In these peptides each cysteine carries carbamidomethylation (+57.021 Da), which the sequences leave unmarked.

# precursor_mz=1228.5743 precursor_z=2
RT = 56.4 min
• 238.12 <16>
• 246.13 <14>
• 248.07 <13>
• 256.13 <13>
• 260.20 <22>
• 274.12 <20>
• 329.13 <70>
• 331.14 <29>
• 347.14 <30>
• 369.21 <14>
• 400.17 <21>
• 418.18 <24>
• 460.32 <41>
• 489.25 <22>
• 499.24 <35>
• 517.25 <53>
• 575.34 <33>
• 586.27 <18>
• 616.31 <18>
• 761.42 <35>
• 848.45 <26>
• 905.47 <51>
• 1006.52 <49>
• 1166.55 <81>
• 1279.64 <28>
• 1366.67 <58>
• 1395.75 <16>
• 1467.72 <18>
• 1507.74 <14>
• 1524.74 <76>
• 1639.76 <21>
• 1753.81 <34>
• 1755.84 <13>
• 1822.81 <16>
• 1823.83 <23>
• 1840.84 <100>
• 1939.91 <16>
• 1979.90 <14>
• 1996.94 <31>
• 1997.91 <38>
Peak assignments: int. CL-28 at 246.13; int. SC at 248.07; y2 at 260.20; int. CL at 274.12; b3-18 at 329.13; int. CLG at 331.14; b3 at 347.14; int. SCLG at 418.18; y4 at 460.32; a5 at 489.25; b5-18 at 499.24; b5 at 517.25; y5 at 575.34; b6 at 616.31; y6 at 761.42; y7 at 848.45; y8 at 905.47; y9 at 1006.52; y10 at 1166.55; y11 at 1279.64; y12 at 1366.67; y13 at 1467.72; y14 at 1524.74; y15 at 1639.76; y16 at 1753.81; y17-17 at 1823.83; y17 at 1840.84; y18 at 1939.91; y19-17 at 1979.90; y19 at 1996.94
What it could be:
1. VSCLGVSNDGTSLCTGSWDSLLK (very strong)
Mods: only the fixed ones | Chemical formula: C102H166N28O38S2 | Calculated monoisotopic mass: 2455.1359 Da | Error: -0.8 ppm | Measured neutral mass: 2455.134 Da

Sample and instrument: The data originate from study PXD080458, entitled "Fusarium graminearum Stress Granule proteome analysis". The sample material stems from Fusarium graminearum. Recorded for this sample: extract: stress granule-enriched fraction. Protease used: trypsin. The data come from Q Exactive.